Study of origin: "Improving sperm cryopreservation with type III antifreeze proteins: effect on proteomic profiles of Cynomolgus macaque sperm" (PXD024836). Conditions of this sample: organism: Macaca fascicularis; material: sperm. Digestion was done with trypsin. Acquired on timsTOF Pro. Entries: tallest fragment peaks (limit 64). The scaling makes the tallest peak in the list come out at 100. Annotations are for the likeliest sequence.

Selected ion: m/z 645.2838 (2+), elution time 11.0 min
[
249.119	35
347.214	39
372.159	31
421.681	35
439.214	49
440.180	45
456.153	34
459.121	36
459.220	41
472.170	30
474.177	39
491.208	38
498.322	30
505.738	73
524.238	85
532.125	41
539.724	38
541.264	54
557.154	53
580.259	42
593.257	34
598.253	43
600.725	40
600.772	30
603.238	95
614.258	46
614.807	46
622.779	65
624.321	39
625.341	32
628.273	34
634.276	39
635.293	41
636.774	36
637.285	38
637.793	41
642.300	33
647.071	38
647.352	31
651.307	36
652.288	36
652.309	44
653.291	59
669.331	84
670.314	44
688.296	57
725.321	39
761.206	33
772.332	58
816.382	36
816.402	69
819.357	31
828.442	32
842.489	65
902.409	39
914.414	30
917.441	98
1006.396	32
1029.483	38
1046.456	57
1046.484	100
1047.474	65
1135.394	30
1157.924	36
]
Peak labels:
mz,ion
541.264,y4
669.331,y5 +Q
816.402,y6 +F
917.441,y7 +T
459.220,y7(2+)
1046.484,y8 +E
474.177,b4
1006.396,b8
524.238,y4-NH3
651.307,y5-H2O
652.309,y5-NH3
1029.483,y8-NH3
603.238,b5-H2O
636.774,precursor-NH3(2+)
Best hit: NEETFQQEHK (99%)
Mods: none; Chemical formula: C54H80N16O21; Theoretical neutral mass: 1288.5684 Da; Precursor error: -11.9 ppm; Matched intensity: 29%; Bonds covered: 6 of 9; Neutral mass: 1288.553 Da; Cleavage: one end was not made by the enzyme